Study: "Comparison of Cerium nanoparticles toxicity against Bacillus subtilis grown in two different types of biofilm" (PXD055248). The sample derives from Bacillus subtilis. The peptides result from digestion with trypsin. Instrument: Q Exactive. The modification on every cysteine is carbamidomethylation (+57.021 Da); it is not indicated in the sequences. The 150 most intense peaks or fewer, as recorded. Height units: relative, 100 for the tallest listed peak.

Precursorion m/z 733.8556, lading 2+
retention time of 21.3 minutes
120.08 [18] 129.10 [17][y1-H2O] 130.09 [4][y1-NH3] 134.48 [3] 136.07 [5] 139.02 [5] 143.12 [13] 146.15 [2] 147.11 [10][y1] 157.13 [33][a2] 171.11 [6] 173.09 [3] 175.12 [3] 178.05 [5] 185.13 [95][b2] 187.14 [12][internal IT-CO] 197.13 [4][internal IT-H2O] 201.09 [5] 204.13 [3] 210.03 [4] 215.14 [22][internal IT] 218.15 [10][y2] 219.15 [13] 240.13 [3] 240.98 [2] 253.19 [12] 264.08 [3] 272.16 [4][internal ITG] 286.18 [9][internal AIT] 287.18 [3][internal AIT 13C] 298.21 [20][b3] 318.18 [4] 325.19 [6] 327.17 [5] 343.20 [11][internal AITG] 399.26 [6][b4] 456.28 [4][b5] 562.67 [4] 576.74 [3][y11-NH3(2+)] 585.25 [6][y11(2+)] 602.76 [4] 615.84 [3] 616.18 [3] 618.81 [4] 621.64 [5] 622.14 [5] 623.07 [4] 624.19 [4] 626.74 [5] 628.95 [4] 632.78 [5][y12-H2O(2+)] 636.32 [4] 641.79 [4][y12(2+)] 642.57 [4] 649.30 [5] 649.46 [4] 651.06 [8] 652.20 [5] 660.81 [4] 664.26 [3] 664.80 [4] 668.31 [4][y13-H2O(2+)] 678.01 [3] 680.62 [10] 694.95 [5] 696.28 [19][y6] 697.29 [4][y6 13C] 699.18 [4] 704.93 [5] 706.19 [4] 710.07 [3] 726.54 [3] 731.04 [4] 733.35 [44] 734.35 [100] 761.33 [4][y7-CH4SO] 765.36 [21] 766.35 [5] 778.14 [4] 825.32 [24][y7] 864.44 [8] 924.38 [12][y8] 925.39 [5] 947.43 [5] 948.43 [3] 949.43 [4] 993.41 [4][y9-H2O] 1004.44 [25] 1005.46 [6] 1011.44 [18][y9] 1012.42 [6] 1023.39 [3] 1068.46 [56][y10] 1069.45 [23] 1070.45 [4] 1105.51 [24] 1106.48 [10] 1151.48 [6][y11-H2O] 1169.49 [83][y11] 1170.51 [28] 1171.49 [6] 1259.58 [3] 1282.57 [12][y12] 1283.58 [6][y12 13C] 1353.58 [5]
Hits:
- IAITGSVESM(+15.99)EDAK (99%)
Modified residues: oxidation on M10
Chemical formula: C60H103N15O25S
Calculated mass: 1465.6970 Da
Explained intensity: 47%
Bonds covered: 9 of 13
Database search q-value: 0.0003
Protein: Iron-uptake system-binding protein (feuA, P40409)
Organism: Bacillus subtilis
Measured neutral mass: 1465.697 Da
Order not fixed by the main ion series: I1-A2, S9-D12